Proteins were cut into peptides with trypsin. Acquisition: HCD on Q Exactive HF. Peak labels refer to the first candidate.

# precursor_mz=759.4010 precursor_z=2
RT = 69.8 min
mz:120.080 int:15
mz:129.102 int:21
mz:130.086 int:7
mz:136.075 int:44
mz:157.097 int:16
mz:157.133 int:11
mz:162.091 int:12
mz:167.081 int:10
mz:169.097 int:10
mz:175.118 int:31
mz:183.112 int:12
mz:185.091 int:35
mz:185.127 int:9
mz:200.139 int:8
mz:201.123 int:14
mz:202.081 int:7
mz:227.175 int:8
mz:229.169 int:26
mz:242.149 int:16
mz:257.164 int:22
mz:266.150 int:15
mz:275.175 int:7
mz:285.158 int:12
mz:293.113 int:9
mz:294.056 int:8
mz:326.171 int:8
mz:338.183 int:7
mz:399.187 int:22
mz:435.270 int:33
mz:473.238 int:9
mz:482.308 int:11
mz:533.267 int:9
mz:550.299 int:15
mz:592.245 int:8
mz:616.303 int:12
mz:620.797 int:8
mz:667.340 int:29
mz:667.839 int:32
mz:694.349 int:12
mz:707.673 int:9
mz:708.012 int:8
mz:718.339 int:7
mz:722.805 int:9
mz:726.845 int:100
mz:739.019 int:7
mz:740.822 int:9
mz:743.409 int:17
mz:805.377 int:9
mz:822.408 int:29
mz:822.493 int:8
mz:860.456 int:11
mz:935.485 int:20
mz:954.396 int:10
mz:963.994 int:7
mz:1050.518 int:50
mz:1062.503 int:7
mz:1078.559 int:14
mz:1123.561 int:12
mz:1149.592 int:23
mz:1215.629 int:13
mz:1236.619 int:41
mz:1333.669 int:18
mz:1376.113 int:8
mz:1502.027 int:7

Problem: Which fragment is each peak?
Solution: 175.12 [y(1)]; 338.18 [y(2)]; 694.35 [y(5)]; 822.41 [y(6)]; 935.49 [y(7)]; 1050.52 [y(8)]; 1149.59 [y(9)]; 1236.62 [y(10)]; 1333.67 [y(11)]; 667.34 [y(11)++]; 185.13 [b(2)]; 805.38 [y(6)-NH3]; 157.13 [a(2)]; 399.19 [internal PSVD]; 136.08 [Y immonium]; 667.84 [y(11)++ iso1]

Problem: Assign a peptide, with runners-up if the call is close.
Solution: IAPSVDIQEQVYR, 99%